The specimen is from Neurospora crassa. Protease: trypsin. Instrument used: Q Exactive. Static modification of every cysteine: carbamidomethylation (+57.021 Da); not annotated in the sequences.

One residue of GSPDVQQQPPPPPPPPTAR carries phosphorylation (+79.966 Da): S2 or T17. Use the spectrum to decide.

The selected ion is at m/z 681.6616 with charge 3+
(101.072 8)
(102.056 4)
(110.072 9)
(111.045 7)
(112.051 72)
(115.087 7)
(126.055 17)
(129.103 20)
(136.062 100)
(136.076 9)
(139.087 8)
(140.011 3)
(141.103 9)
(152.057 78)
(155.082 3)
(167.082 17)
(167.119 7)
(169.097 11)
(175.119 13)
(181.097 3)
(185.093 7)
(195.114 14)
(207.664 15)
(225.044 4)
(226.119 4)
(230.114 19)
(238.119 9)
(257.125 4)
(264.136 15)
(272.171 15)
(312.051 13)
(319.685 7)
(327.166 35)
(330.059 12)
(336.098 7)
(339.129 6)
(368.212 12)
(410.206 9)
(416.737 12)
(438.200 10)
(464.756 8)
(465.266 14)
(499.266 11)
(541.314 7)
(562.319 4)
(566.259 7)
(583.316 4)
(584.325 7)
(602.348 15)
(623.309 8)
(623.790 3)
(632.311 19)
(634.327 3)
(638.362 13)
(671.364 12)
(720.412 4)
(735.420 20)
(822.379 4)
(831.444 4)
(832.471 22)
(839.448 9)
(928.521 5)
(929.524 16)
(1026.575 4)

The peptide is GS(ph)PDVQQQPPPPPPPPTAR, with the modification on S2. Localization to S2 is in line with y(7) at 735.420, y(8) at 832.471 and y(9) at 929.524; localization to T17 is not.

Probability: 99%
Fragment ions: y(8) 832.471, y(7) 735.420, y(9) 929.524, y(9)^2 465.266, y(1) 175.119, y(6) 638.362, y(7)^2 368.212, y(8)^2 416.737, b(5)-98 438.200, imm. Q 101.072, y(6)^2 319.685, b(6)-98 566.259, y(5) 541.314, b(4)-98 339.129, y(11)^2 562.319, b(8)-98 822.379, y(10) 1026.575